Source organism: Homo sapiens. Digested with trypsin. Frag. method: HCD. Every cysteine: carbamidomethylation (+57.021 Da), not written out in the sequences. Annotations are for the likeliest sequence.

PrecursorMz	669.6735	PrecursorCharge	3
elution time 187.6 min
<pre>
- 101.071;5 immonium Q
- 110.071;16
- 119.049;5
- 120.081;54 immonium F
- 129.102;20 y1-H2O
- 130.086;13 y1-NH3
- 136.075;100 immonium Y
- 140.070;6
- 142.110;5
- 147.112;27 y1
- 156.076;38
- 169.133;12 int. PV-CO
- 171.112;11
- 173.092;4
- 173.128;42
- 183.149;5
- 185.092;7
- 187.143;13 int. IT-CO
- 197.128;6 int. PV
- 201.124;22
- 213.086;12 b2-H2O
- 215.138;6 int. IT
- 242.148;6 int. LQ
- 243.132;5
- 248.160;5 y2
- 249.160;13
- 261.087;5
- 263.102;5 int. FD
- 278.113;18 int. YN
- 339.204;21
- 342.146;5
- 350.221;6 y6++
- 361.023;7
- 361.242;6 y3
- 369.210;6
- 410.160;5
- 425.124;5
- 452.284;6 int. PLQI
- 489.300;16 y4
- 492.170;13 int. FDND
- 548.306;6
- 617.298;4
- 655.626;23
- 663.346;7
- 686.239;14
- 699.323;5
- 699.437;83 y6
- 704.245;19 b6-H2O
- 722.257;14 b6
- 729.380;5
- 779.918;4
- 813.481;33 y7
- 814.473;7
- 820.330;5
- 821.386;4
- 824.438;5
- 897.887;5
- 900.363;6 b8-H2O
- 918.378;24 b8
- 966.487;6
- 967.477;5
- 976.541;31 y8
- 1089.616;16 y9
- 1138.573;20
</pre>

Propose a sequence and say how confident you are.
1) ETFDNDPVLYNPLQITK - confident, 99%

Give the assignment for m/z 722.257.
Assignment for m/z 722.257: b6, i.e. the first 6 residues (ETFDND), charge 1+.

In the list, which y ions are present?
y1, y2, y3, y4, y6, y7, y8 and y9.